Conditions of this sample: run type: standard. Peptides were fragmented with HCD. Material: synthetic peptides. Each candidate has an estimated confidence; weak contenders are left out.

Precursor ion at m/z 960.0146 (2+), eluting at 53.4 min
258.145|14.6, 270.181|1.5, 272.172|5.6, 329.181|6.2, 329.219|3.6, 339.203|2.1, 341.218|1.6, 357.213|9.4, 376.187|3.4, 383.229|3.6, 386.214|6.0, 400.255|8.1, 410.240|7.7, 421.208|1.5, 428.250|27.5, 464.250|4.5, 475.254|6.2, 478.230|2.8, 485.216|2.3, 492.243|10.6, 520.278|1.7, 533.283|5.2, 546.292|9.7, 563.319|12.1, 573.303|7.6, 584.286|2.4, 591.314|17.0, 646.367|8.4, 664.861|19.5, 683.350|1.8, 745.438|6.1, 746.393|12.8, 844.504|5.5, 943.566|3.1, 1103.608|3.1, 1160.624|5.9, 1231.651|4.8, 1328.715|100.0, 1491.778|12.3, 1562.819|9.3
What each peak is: 258.145 -> b3, 270.181 -> int. GLV, 272.172 -> y2, 329.219 -> a4, 339.203 -> b4-H2O, 341.218 -> int. GLVA, 357.213 -> b4, 386.214 -> y3, 400.255 -> a5, 410.240 -> b5-H2O, 428.250 -> b5, 485.216 -> int. PAGC(cam)V, 533.283 -> y4, 563.319 -> a6, 573.303 -> b6-H2O, 584.286 -> int. PAGC(cam)VV, 591.314 -> b6, 646.367 -> y5, 664.861 -> y12^2+, 745.438 -> y6, 746.393 -> y13^2+, 844.504 -> y7, 943.566 -> y8, 1103.608 -> y9, 1160.624 -> y10, 1231.651 -> y11, 1328.715 -> y12, 1491.778 -> y13, 1562.819 -> y14
Peptide call: SGLVAYPAGC(cam)VVVLFNPR [0.99]
Modifications: carbamidomethylation on C10
Calculated mass: 1918.0135 Da
Precursor error: +0.6 ppm
Explained intensity: 86%
Bonds covered: 14 of 17
Residues whose order the peaks leave open: S1-L3, P17-R18